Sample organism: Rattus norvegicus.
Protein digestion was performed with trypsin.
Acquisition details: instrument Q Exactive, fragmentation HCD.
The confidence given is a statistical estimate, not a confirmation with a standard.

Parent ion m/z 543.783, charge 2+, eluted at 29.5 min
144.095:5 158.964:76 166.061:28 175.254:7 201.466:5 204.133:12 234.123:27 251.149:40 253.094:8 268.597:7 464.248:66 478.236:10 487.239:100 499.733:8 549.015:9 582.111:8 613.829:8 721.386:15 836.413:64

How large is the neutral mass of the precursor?
1085.551 Da, where the mass equals 2 times (m/z − 1.00728).

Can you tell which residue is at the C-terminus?
That is lysine (K).

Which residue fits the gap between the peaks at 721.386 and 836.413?
A gap of 115.027 fits aspartate (D), residue mass 115.027.

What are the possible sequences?
IHDKEPYGK
Assignment confidence: very strong
Other possibilities: n/a

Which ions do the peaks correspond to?
204.133 -> y2, 464.248 -> y4, 721.386 -> y6, 836.413 -> y7, 487.239 -> y8²⁺, 251.149 -> b2, 478.236 -> y8-H2O²⁺, 253.094 -> internal HD

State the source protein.
Paternally-expressed gene 3 protein (Peg3, A0A8I5Y6D0), residues 1036 to 1044.

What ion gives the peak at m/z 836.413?
Ion y7 is the peak at m/z 836.413: the last 7 residues (DKEPYGK), charge 1+.

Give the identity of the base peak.
The peak at m/z 487.239 comes from y8²⁺, that is, the last 8 residues (HDKEPYGK), charge 2+.